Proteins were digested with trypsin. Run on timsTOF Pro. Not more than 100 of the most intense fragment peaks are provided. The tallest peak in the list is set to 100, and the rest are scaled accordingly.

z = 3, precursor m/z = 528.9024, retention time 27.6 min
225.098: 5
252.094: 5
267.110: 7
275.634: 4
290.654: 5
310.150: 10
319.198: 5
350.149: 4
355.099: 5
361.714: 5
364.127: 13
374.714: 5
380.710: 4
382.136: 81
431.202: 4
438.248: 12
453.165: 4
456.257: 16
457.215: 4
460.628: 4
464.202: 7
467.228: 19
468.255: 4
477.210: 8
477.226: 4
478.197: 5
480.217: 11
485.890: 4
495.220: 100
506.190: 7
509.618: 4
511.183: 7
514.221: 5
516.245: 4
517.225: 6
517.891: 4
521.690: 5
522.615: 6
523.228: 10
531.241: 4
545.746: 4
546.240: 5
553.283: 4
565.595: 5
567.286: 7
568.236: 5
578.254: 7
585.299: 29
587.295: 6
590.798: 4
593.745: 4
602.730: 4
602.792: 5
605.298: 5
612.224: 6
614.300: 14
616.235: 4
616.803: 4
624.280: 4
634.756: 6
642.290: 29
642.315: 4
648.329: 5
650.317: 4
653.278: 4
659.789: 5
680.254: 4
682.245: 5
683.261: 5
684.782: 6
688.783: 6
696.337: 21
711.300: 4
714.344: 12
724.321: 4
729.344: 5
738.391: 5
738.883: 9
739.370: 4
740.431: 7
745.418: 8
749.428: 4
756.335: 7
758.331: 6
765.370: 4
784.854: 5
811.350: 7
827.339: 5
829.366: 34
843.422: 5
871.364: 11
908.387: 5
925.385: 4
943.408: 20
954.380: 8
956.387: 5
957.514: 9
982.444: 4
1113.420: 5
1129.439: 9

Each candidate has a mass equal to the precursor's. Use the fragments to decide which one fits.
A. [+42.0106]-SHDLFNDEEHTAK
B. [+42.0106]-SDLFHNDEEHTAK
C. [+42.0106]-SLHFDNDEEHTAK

Choose A, [+42.0106]-SHDLFNDEEHTAK. Counting the matched b and y ions gives 15 for A, 10 for B and 10 for C.

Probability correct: 0.99
Ion assignments: [(267.110, "b2"), (310.150, "int(HTA)"), (319.198, "y3"), (364.127, "b3-H2O"), (382.136, "b3"), (438.248, "y4-H2O"), (456.257, "y4"), (467.228, "a4"), (477.210, "b4-H2O"), (485.890, "y12^3"), (495.220, "b4"), (506.190, "int(FNDE)"), (523.228, "precursor-NH3^3"), (545.746, "y9^2"), (567.286, "y5-H2O"), (585.299, "y5"), (624.280, "b5-H2O"), (642.290, "b5"), (659.789, "y11^2"), (696.337, "y6-H2O"), (714.344, "y6"), (756.335, "b6"), (811.350, "y7-H2O"), (829.366, "y7"), (871.364, "b7"), (925.385, "y8-H2O"), (943.408, "y8"), (1129.439, "b9")]